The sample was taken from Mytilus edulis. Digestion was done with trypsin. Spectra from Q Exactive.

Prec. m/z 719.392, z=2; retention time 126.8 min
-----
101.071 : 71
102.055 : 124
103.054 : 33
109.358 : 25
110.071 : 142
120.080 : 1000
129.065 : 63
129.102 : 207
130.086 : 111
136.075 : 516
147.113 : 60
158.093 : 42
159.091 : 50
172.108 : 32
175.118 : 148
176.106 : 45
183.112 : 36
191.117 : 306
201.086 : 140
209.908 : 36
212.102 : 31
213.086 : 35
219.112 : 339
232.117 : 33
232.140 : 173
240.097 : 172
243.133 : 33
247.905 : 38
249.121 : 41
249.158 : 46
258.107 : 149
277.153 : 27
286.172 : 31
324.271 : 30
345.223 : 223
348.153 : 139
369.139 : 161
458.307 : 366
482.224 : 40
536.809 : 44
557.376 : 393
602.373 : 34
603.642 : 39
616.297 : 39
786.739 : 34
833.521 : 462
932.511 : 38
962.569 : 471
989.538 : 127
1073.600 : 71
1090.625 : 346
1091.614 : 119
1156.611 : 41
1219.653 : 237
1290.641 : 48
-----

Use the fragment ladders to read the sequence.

At charge 2+, a precursor m/z of 719.392 gives a neutral mass of 1436.769 Da.

With water plus a proton (19.018) as the starting point, the y ladder from the C-terminus reads:
y1 175.118: +156.100 = R
y2 232.140: +57.022 = G
y3 345.223: +113.083 = L/I
y4 458.307: +113.084 = L/I
y5 557.376: +99.069 = V
y7 833.521: +276.145 = a gap that could be L/I + Y
y8 962.569: +129.048 = E
y9 1090.625: +128.056 = Q
y10 1219.653: +129.028 = E
Step from the final y ion to the whole peptide (MH+): 218.12 = a gap that could be A + F

For the b series, read from the N-terminus and start from a proton (1.007):
b2 219.112: +218.105 = a gap that could be A + F
b3 348.153: +129.041 = E

Combined: <218.105>EQE<276.145>VLLGR. These steps give only the mass of each gap. Each L may be isoleucine.

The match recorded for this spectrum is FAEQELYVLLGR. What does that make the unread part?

218.105 = FA (calculated 218.106)
276.145 = LY (calculated 276.147)
The whole peptide comes to 1436.766 Da, against 1436.769 measured.

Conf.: 99%
Peak assignments: 175.12: y1, 232.14: y2, 345.22: y3, 458.31: y4, 557.38: y5, 833.52: y7, 962.57: y8, 1090.63: y9, 1219.65: y10, 219.11: b2, 348.15: b3, 158.09: y1-17, 1073.60: y9-17, 536.81: y9-18^2, 191.12: a2, 201.09: int(AE), 240.10: int(EQ-18), 243.13: int(EL), 249.16: int(LY-28), 258.11: int(EQ), 277.15: int(LY), 101.07: immonium Q, 102.06: immonium E, 120.08: immonium F, 136.08: immonium Y